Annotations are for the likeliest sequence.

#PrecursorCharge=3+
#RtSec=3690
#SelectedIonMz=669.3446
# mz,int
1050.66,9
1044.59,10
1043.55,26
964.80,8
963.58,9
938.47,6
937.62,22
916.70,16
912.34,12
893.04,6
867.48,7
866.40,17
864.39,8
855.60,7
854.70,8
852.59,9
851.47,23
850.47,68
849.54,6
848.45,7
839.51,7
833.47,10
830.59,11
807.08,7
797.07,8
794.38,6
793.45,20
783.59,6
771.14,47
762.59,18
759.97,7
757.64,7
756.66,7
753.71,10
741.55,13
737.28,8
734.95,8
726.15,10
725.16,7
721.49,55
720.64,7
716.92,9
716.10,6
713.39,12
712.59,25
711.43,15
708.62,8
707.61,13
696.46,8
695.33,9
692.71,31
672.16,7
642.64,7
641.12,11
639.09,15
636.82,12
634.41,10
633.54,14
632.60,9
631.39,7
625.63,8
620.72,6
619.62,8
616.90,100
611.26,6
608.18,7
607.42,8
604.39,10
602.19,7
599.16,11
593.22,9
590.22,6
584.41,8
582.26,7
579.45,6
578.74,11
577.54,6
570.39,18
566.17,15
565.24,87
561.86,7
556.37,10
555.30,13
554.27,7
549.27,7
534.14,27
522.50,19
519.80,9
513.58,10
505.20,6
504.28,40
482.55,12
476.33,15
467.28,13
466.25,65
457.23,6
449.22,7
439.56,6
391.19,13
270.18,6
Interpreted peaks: y3 = 466.25, y4 = 565.24, y6 = 793.45, y7 = 850.47, y8 = 963.58, y8^2+ = 482.55, y11^2+ = 633.54, b5 = 555.30, b9 = 1043.55, b9^2+ = 522.50, b10^2+ = 578.74, b11^2+ = 607.42, b13^2+ = 721.49, b14^2+ = 771.14, b16^2+ = 916.70, y3-NH3 = 449.22, y3 13C = 467.28, y4 13C = 566.17, y6 13C = 794.38, y7 13C = 851.47, b9 13C = 1044.59
ID: KVNNVWNGMIGEVVYQR [99%]
Modifications: none; Chemical formula: C89H140N26O25S; Precursor error: -4.2 ppm; Explained intensity: 38%; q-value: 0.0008; Measured neutral mass: 2005.012 Da; Order taken from the database: K1-V5, N7-M9, E12-V13, Y15-Q16

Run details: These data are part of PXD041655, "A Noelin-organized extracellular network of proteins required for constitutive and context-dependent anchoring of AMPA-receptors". The study covers Mus musculus and Rattus norvegicus. Recorded for this sample: method: Orbitrap Elite, nanoLC-MS/MS, CID top-10, positive; genotype: wild type; treatment: affinity purification with anti-His-tag antibody. Proteolytic enzyme: trypsin. The method of fragmentation was CID. Low-resolution MS/MS; allow 0.5 m/z on fragment masses.